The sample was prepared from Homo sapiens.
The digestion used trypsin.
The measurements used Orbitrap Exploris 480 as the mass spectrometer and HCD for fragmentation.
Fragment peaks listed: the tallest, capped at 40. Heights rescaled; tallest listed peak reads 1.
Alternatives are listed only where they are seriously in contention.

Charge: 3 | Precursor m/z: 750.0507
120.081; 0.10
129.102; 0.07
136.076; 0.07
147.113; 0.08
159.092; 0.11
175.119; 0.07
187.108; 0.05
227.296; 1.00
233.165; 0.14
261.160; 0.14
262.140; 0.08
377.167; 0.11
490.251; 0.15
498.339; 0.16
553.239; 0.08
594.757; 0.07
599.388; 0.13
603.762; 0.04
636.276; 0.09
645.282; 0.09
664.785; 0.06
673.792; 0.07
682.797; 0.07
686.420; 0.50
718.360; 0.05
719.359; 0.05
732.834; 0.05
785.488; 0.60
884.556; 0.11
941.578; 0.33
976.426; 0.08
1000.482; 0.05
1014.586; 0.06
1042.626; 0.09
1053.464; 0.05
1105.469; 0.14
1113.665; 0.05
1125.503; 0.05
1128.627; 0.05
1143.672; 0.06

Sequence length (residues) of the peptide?
Length: 19 residues.

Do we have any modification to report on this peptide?
No, none to report.

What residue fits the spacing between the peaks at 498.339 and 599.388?
Measured gap 101.049 versus residue mass 101.048: a match to threonine (T).

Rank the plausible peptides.
1) WFRNDQEETTGVVSTPLIR | high

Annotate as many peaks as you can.
ion	m/z
Imm-F	120.081
Imm-W	159.092
y1	175.119
int(VS)	187.108
b3	490.251
y4	498.339
b8 2+	553.239
b9-H2O 2+	594.757
y5	599.388
b9 2+	603.762
b10-H2O 2+	645.282
b11-H2O 2+	673.792
b11 2+	682.797
y6	686.420
y7	785.488
y8	884.556
y9	941.578
b7	976.426
y10	1042.626
b8	1105.469
y11	1143.672